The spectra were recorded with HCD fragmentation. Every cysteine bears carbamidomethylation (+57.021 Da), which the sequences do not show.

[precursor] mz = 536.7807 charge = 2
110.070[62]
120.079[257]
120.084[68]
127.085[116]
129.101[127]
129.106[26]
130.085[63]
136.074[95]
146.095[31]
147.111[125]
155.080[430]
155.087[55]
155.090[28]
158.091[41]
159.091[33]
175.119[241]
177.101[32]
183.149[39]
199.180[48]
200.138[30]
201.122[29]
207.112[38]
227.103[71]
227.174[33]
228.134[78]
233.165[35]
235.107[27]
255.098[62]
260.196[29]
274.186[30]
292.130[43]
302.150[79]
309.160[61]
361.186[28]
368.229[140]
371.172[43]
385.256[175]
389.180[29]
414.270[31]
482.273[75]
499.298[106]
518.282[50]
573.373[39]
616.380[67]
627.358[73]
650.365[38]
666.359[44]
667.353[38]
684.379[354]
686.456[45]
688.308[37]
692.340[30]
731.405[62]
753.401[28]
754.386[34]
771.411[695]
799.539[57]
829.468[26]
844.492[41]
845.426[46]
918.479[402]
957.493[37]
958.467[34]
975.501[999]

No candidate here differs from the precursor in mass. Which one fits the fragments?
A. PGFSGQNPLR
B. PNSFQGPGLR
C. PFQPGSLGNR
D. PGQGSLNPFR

Answer: A

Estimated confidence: 0.99
Fragment matches: 120.079 -> imm F | 127.085 -> a2 | 155.080 -> b2 | 158.091 -> y1-NH3 | 175.119 -> y1 | 207.112 -> FS-CO internal | 235.107 -> FS internal | 292.130 -> GFS internal | 302.150 -> b3 | 361.186 -> a4 | 368.229 -> y3-NH3 | 371.172 -> b4-H2O | 385.256 -> y3 | 389.180 -> b4 | 482.273 -> y4-NH3 | 499.298 -> y4 | 627.358 -> y5 | 667.353 -> y6-NH3 | 684.379 -> y6 | 688.308 -> b7 | 753.401 -> y7-H2O | 754.386 -> y7-NH3 | 771.411 -> y7 | 918.479 -> y8 | 957.493 -> y9-H2O | 958.467 -> y9-NH3 | 975.501 -> y9